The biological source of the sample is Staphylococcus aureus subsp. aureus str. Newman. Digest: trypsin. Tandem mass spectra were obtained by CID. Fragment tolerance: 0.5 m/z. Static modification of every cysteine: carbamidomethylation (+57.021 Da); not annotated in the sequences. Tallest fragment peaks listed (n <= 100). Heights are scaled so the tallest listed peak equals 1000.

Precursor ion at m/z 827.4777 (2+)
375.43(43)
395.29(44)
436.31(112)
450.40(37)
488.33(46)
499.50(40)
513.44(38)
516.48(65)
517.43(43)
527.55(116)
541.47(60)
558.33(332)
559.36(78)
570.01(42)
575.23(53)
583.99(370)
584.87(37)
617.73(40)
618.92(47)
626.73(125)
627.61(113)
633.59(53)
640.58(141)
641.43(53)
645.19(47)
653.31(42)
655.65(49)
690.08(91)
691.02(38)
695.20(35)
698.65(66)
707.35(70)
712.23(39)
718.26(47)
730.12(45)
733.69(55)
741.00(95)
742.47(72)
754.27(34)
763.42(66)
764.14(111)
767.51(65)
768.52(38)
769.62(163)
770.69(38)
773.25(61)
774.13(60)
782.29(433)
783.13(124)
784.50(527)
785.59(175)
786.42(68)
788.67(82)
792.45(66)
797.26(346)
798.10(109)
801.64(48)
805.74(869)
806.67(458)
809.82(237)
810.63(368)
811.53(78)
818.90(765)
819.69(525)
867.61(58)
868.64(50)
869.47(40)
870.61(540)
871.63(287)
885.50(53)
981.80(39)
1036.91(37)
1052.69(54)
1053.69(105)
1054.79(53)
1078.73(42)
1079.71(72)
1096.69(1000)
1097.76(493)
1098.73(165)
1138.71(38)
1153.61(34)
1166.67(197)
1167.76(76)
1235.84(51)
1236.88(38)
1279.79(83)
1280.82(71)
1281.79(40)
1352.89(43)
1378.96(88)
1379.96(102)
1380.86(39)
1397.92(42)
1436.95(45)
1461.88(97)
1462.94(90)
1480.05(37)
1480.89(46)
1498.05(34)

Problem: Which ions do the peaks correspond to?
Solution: 375.43 -> y3, 488.33 -> y4, 769.62 -> y7, 870.61 -> y8, 1096.69 -> y10, 558.33 -> b4, 784.50 -> b6, 885.50 -> b7, 1053.69 -> b9, 527.55 -> b9++, 1166.67 -> b10, 583.99 -> b10++, 1279.79 -> b11, 640.58 -> b11++, 1378.96 -> b12, 690.08 -> b12++, 1078.73 -> y10-H2O, 1079.71 -> y10-NH3, 1235.84 -> y11-NH3, 541.47 -> b4-NH3, 767.51 -> b6-NH3, 1461.88 -> b13-H2O, 1138.71 -> a10, 818.90 -> precursor-H2O++, 559.36 -> b4 M+1, 768.52 -> b6-NH3 M+1, 770.69 -> y7 M+1, 785.59 -> b6 M+1, 871.63 -> y8 M+1, 1054.79 -> b9 M+1, 1097.76 -> y10 M+1, 1167.76 -> b10 M+1, 1236.88 -> y11-NH3 M+1, 1280.82 -> b11 M+1, 1462.94 -> b13-H2O M+1

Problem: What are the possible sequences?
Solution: KLCRPETPAIIVTR
Estimated confidence: very high

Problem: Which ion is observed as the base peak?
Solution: The peak at m/z 1096.69 is the ion y10, which here means the last 10 residues (PETPAIIVTR), charge 1+.

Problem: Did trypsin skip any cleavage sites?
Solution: n = 1; after K1.

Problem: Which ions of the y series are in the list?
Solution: y3, y4, y7, y8 and y10.

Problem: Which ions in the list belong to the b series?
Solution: b4, b6, b7, b9, b10, b11 and b12.